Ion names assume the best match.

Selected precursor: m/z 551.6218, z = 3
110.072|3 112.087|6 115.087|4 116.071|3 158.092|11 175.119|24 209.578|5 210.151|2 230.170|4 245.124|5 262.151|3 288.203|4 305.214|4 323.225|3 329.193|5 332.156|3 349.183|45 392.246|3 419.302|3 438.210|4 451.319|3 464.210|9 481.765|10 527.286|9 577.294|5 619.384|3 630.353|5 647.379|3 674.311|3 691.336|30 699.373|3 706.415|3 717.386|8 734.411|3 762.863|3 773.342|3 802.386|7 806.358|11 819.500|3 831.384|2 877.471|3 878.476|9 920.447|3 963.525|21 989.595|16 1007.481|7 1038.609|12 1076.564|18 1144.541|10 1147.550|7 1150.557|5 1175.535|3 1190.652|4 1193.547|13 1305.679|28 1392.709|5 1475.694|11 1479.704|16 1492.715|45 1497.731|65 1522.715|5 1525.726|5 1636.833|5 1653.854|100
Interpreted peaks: y1+ +R 175.119, y2+ +S 262.151, y3+ +S 349.183, y4+ +D 464.210, y5+ +L 577.294, y6+ +N 691.336, y7+ +D 806.358, b3+ +[+304.2071]-RGE 647.379, b4+ +S 734.411, b6++ +LD 481.765, b7+ +N 1076.564, y1-NH3+ 158.092, y2-NH3+ 245.124, y3-NH3+ 332.156, y6-NH3+ 674.311, b3-NH3+ 630.353, b4-NH3+ 717.386, a3+ 619.384, a4+ 706.415, immonium R-NH3 112.087, whole tag 305.214
Call: [+304.2071]-RGESLDNLDSSR
Certainty: confident, 99%
Modified residues: a TMTpro tag on the N-terminus; Mass error: -0.9 ppm; Cleavages seen: 9 of 11; Protein match: LIM domain only protein 7 isoform X3 (LMO7, A0A9F5IFL9); Residues: 1152-1163; Neutral mass: 1651.844 Da; Residues whose order the peaks leave open: R1-E3

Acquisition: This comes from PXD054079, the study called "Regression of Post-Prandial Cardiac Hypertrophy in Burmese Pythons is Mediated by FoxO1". Material from Python bivittatus was analysed. Recorded for this sample: material: heart ventricle tissue; mixed: pooled feeding timepoints (TMT multiplex). enzyme=trypsin. MS used: Q Exactive HF-X. Fragments with a clear isotope pattern were recalculated as singly charged ions.